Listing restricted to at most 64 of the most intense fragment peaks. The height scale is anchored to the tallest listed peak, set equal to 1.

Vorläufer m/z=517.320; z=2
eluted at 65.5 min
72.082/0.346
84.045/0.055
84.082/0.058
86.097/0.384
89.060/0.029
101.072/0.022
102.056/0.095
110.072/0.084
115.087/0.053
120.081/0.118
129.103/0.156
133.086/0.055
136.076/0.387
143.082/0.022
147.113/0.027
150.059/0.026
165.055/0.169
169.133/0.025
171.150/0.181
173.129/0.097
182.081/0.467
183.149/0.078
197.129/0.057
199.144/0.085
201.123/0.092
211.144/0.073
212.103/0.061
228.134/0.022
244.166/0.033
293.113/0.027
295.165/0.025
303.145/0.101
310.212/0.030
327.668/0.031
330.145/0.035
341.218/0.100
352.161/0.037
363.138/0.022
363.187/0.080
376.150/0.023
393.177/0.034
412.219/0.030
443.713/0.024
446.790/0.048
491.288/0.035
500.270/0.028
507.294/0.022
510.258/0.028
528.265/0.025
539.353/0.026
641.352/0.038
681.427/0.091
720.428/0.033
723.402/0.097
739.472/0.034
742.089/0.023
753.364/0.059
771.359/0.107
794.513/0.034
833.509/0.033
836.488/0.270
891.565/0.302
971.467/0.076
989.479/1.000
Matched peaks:
- 72.082: imm. V
- 84.082: imm. K-NH3
- 86.097: imm. L/I
- 136.076: imm. Y
- 173.129: a2
- 182.081: y1
- 201.123: b2
- 295.165: y2
- 310.212: internal-PVI
- 491.288: y4
- 720.428: y6
- 739.472: b7
- 833.509: y7
Assignment: VTLTKPVIY
Confidence in the match: 0.98
Mods: none
Chemical formula: C50H84N10O13
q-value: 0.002
From protein: Ras GTPase-activating-like protein IQGAP1 (IQGAP1, P46940)
Protein's organism: Homo sapiens
Stretches of unproven order: V1-T2, T4-K5, P6-V7

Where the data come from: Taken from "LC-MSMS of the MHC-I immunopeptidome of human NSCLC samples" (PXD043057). Taxonomy: Homo sapiens. The sample: material: lung tumor tissue; clinical group: non-small cell lung carcinoma; extract: MHC class I immunoprecipitation (W6/32), eluted peptides. No digest: the peptides were measured without adding a protease. MS used: orbitrap.